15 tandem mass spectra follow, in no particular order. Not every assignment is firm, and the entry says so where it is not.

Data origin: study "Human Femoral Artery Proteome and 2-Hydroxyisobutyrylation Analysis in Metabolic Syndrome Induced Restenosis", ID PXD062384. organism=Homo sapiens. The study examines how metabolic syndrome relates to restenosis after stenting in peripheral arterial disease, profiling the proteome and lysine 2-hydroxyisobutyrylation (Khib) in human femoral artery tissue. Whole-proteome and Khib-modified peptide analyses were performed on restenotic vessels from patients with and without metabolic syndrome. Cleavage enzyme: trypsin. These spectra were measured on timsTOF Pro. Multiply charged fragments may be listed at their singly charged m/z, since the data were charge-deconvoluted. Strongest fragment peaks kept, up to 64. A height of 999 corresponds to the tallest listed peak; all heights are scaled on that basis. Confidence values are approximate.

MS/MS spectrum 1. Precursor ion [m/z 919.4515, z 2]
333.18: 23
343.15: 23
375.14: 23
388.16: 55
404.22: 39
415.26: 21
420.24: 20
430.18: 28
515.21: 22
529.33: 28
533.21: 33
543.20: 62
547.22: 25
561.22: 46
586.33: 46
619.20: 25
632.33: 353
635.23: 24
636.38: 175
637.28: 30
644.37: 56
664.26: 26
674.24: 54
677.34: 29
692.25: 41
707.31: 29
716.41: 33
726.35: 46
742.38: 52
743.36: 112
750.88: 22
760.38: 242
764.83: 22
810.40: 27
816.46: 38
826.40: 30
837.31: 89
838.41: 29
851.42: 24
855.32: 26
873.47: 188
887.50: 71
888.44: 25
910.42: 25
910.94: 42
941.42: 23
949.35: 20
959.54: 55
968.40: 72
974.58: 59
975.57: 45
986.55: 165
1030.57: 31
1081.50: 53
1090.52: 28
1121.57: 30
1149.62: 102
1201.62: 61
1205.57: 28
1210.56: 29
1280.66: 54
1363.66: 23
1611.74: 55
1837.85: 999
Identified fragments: 333.18 (y3 +SAR), 404.22 (y4 +A), 677.34 (y6 +C(cam)I), 1121.57 (y10), 826.40 (y16 2+), 910.94 (p-NH3 2+)
Leading candidate: SVVAGSSETTLEC(cam)IASAR - moderate, 65%; alternatively HRVTSYTSSSVNVSSNL - very weak, 10%
Precursor neutral mass: 1836.888 Da

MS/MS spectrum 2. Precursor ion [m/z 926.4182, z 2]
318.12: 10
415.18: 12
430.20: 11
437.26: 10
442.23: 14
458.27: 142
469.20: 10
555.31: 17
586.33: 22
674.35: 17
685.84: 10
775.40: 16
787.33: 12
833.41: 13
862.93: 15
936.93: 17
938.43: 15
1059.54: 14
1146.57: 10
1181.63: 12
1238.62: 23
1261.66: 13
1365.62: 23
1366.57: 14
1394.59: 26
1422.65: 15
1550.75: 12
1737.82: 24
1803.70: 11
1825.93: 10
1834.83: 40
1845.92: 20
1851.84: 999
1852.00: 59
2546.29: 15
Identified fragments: 458.27 (y4), 674.35 (y6 +TD), 775.40 (y7 +T), 1365.62 (y11), 1422.65 (y12 +G), 1550.75 (y13 +K), 430.20 (b4), 1394.59 (b12), 469.20 (b5-H2O), 1366.57 (a12), 1851.84 (p)
Leading candidate: DADKGPWC(cam)FTTDPSVR - strong, 90%
Chemical formula: C80H118N22O27S
Calculated monoisotopic mass: 1850.8257 Da
Intensity explained: 75%
Precursor neutral mass: 1850.822 Da

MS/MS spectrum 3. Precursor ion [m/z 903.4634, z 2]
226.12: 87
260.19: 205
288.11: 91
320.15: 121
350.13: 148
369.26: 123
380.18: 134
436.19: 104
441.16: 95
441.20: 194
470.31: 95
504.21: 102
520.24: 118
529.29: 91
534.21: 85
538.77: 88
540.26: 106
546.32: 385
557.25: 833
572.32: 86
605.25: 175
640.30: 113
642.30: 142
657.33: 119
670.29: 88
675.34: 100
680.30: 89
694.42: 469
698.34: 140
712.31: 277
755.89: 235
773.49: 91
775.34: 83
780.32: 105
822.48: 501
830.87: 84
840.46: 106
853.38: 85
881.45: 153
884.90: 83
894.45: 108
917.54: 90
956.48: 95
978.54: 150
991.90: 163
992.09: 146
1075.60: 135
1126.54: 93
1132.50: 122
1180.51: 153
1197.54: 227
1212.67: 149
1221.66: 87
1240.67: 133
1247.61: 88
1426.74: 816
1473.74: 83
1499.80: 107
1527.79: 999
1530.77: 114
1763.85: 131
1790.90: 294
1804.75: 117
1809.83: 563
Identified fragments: 380.18 (y3 +TPY), 369.26 (b3 +VIR), 822.48 (b7), 1240.67 (b11), 1426.74 (b13 +DA), 1527.79 (b14 +T), 1075.60 (b10-H2O), 1499.80 (a14), 894.45 (p-H2O 2+), 605.25 (int(PSSFDA))
Leading candidate: VIRPLDQPSSFDATPY - moderate, 75%
Precursor neutral mass: 1804.912 Da

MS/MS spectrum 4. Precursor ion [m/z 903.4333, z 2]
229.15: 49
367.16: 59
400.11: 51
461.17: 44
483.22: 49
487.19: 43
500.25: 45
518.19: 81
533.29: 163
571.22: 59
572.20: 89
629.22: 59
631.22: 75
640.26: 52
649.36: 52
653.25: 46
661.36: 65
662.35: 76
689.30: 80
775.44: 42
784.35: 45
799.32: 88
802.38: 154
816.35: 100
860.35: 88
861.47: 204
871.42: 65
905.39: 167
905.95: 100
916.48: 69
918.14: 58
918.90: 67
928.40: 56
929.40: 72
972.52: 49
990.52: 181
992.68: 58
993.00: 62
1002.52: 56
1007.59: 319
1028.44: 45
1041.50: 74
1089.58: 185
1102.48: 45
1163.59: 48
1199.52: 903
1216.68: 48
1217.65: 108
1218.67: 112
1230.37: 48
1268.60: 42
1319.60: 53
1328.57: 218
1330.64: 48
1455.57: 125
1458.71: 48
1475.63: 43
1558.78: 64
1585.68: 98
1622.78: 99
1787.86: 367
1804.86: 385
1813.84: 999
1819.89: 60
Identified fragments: 533.29 (y5), 661.36 (y6 +Q), 861.47 (y8 +SI), 990.52 (y9 +Q(deam)), 1089.58 (y10 +V), 1217.65 (y12 +GA), 816.35 (b8), 571.22 (b5-H2O), 572.20 (b5-NH3), 629.22 (b6-NH3), 799.32 (b8-NH3)
Leading candidate: QAEMEGAVQ(deam)SIQGELSK - strong, 90%
Chemical formula: C74H124N20O30S
Calculated monoisotopic mass: 1804.8513 Da
Intensity explained: 17%
Precursor neutral mass: 1804.852 Da

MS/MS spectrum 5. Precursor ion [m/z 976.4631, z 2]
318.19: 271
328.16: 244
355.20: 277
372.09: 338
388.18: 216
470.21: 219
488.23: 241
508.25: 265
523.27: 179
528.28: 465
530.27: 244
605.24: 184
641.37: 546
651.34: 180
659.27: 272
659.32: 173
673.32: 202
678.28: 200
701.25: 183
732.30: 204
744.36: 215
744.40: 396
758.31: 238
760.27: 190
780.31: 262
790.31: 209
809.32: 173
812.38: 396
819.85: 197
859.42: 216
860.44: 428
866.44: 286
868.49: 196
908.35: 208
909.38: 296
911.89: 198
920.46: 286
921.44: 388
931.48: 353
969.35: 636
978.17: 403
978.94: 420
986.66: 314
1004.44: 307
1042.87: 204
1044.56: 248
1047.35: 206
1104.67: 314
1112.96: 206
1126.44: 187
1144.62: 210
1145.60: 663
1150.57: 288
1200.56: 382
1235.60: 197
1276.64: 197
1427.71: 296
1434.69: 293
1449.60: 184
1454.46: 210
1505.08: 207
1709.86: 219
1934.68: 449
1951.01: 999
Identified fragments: no ion series assigned
Leading candidate: no confident match
Precursor neutral mass: 1950.912 Da

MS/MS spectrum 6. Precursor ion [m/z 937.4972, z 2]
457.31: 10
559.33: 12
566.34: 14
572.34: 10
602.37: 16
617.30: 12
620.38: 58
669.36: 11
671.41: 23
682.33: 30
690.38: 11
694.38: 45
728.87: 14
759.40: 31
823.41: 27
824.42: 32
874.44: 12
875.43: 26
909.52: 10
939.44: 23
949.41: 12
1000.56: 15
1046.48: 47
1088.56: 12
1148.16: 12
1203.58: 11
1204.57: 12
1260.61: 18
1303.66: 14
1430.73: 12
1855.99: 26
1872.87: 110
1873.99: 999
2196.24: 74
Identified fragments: 559.33 (y5), 759.40 (y7 +AE), 874.44 (y8 +N(deam)), 1088.56 (y10 +TL), 1203.58 (y11 +D), 1430.73 (y13 +QV), 572.34 (b5), 671.41 (b6 +V), 1000.56 (b9 +DTL), 1873.99 (p)
Leading candidate: KTTLQVDTLN(deam)AELAAER - strong, 90%
Chemical formula: C79H136N22O30
Calculated monoisotopic mass: 1872.9793 Da
Intensity explained: 63%
Precursor neutral mass: 1872.980 Da

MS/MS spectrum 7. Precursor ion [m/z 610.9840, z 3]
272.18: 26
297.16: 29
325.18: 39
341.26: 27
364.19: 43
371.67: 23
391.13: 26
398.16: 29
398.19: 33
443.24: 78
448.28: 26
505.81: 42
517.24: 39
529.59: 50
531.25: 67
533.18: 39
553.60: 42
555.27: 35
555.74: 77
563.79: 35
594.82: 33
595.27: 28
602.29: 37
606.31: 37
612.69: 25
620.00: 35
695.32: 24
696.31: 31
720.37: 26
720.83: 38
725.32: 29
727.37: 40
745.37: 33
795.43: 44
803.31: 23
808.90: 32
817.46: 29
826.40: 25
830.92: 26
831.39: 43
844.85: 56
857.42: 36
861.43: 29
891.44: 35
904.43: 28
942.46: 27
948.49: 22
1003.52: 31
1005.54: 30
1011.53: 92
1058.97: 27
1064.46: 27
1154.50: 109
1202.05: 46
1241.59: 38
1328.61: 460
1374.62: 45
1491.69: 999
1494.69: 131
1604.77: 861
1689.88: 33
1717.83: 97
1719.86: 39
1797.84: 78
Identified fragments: 727.37 (y7), 364.19 (y7 2+), 1011.53 (y9 +QR), 563.79 (y10 2+ +N(deam)), 1241.59 (y11 +N(deam)), 1328.61 (y12 +S), 1491.69 (y13 +Y), 1604.77 (y14 +I), 1717.83 (y15 +L), 948.49 (b8), 555.27 (y10-NH3 2+)
Leading candidate: LLIYSN(deam)N(deam)QRPSGVPDR - strong, 85%; alternatively LLIYSN(deam)NQ(deam)RPSGVPDR - very weak, 10%
Chemical formula: C79H127N23O27
Calculated monoisotopic mass: 1829.9272 Da
Intensity explained: 57%
Precursor neutral mass: 1829.930 Da

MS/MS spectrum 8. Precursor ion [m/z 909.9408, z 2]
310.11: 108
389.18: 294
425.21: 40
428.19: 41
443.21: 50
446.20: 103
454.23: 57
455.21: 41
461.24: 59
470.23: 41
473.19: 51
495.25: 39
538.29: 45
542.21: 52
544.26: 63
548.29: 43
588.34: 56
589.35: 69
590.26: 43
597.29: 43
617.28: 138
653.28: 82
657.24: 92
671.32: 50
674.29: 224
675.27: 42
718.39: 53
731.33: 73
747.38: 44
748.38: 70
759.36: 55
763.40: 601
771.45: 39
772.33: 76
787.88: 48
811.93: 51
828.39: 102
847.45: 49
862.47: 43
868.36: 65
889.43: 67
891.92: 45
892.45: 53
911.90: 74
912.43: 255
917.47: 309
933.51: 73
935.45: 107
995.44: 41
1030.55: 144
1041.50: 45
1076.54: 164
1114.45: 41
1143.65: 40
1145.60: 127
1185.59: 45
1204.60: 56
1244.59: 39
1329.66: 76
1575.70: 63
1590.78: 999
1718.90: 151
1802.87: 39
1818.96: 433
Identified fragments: 425.21 (y3 +DYK), 538.29 (y4 +L), 763.40 (y7 +PGA), 862.47 (y8 +V), 933.51 (y9 +A), 1145.60 (y11 +PD), 747.38 (y14 2+ +YQG), 1590.78 (y15 +P), 617.28 (b5), 674.29 (b6 +G), 1185.59 (y12-NH3), 868.36 (b8-H2O), 389.18 (int(PYQ)), 446.20 (int(PYQG)), 454.23 (int(PGALD))
Leading candidate: (+26)-MAPYQGPDAVPGALDYK - strong, 90%
Calculated monoisotopic mass: 1817.8658 Da
Intensity explained: 43%
Precursor neutral mass: 1817.867 Da

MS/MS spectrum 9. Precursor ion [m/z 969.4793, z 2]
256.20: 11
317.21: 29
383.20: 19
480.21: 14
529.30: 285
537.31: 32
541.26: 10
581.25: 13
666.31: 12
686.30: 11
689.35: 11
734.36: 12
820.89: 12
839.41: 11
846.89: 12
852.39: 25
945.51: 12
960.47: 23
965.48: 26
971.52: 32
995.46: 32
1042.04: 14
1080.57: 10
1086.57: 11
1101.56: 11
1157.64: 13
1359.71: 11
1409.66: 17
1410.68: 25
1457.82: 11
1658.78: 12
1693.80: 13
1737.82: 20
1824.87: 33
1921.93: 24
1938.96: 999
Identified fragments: no ion series assigned
Leading candidate: unidentified
Precursor neutral mass: 1936.944 Da

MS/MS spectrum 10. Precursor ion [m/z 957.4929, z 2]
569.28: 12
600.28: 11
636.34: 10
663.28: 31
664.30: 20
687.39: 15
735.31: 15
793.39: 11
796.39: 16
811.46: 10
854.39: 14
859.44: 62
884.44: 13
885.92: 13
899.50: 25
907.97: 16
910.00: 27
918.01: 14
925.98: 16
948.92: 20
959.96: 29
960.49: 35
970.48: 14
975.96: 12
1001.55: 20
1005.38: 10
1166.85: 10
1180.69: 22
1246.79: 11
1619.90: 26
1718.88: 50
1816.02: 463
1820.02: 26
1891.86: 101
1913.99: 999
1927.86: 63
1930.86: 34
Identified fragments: 1180.69 (y12), 859.44 (y17 2+), 907.97 (y18 2+ +P), 663.28 (b6), 884.44 (b18 2+), 1619.90 (y17-H3PO4), 636.34 (b7-H3PO4), 1913.99 (p)
Leading candidate: VPS(ph)VAEAPQLRPAGTAAAK - moderate, 80%
Precursor neutral mass: 1912.971 Da

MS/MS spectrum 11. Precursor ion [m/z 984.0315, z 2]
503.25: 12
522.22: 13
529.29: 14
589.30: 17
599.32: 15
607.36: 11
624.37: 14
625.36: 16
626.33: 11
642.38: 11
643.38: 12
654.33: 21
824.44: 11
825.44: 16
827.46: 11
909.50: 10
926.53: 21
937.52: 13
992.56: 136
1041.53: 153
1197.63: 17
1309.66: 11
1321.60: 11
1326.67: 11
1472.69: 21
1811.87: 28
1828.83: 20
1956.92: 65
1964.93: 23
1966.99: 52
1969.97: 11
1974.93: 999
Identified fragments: 589.30 (y5), 1041.53 (y9), 1197.63 (y11 +GV), 599.32 (y11 2+), 529.29 (b5), 642.38 (b6 +I), 827.46 (b8 +QG), 926.53 (b9 +V), 624.37 (b6-H2O), 625.36 (b6-NH3), 909.50 (b9-NH3)
Leading candidate: TLLSNIQGVPQNIQDQAK - strong, 90%
Chemical formula: C84H143N25O29
Calculated monoisotopic mass: 1966.0484 Da
Intensity explained: 17%
Precursor neutral mass: 1966.048 Da

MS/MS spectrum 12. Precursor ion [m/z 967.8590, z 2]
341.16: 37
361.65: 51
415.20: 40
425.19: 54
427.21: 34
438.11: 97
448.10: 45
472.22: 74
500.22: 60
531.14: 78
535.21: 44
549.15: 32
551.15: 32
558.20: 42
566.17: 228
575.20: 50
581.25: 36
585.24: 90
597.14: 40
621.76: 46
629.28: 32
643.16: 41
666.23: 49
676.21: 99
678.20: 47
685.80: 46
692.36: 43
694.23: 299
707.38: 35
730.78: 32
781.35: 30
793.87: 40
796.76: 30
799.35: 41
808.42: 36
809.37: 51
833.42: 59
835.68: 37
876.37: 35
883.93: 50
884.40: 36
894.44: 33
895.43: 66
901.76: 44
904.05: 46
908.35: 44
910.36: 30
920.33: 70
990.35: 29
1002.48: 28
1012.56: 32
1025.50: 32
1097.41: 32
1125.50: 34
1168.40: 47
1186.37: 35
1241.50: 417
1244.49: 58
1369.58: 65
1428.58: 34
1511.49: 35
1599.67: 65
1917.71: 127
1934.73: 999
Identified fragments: 585.24 (y4), 1241.50 (y10), 1369.58 (y11 +Q), 438.11 (b3 +C(cys)NT), 566.17 (b4 +Q), 694.23 (b5 +Q), 910.36 (y7-NH3), 535.21 (y8-H2O 2+), 549.15 (b4-NH3), 676.21 (b5-H2O), 666.23 (a5), 1934.73 (p), 558.20 (int(PGC(cam)EN))
Leading candidate: C(cys)NTQQPGC(cam)ENVC(cam)YDK - weak, 40%
Precursor neutral mass: 1933.703 Da

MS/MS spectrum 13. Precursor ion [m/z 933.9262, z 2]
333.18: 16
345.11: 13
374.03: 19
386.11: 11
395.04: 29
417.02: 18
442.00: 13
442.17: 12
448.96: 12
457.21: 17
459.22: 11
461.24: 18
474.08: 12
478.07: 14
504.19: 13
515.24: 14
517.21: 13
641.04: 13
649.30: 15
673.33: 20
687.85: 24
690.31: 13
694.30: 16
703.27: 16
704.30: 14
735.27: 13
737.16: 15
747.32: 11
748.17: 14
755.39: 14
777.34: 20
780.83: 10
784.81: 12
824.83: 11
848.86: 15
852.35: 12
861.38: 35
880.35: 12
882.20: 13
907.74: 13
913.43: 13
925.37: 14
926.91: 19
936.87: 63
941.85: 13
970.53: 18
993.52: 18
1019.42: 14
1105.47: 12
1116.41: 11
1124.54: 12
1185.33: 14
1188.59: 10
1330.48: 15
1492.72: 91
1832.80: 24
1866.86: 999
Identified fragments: no ion series assigned
Leading candidate: no peptide assigned
Precursor neutral mass: 1865.838 Da

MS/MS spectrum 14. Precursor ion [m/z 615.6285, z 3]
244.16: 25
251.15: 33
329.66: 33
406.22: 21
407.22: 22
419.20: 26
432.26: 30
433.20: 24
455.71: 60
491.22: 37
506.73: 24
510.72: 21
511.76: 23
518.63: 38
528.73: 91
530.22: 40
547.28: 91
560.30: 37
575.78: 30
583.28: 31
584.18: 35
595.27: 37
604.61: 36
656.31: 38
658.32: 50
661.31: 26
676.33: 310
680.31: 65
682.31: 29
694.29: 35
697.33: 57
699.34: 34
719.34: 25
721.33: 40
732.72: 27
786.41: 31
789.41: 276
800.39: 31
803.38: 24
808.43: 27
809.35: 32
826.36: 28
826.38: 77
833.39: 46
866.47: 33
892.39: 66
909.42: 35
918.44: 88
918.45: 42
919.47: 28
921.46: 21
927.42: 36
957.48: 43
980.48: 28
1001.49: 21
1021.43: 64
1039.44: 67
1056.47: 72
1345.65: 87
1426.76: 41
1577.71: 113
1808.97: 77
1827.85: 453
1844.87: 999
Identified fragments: 432.26 (y3 +ERK), 547.28 (y4 +D), 676.33 (y5 +E), 789.41 (y6 +L), 918.45 (y7 +E), 656.31 (y10 2+ +YET), 1577.71 (y12 +HE), 697.33 (b5), 826.38 (b6 +E), 927.42 (b7 +T), 1056.47 (b8 +E), 528.73 (b8 2+), 658.32 (y5-H2O), 329.66 (y5-H2O 2+), 1001.49 (y8-H2O), 680.31 (b5-NH3), 809.35 (b6-NH3), 909.42 (b7-H2O), 455.71 (b7-NH3 2+), 1039.44 (b8-NH3), 1844.87 (p), 530.22 (int(EDER))
Leading candidate: (+26)-QLHEYETELEDERK - strong, 85%
Calculated monoisotopic mass: 1843.8588 Da
Intensity explained: 58%
Precursor neutral mass: 1843.864 Da

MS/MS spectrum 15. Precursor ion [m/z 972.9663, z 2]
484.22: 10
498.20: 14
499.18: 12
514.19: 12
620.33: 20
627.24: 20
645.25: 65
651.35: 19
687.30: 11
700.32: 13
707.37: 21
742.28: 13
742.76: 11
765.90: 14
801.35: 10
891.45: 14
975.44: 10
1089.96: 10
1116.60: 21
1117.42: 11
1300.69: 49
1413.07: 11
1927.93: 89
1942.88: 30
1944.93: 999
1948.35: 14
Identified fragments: 620.33 (y6), 707.37 (y7 +S), 1116.60 (y11), 1300.69 (y13 +PS), 645.25 (b6), 498.20 (b5-H2O), 499.18 (b5-NH3), 627.24 (b6-H2O), 1944.93 (p)
Leading candidate: AN(deam)NSQEPSPQLASSVASTR - very weak, 25%; alternatively ANN(deam)SQEPSPQLASSVASTR - very weak, 25%; alternatively ANNSQ(deam)EPSPQLASSVASTR - very weak, 10%
Precursor neutral mass: 1943.918 Da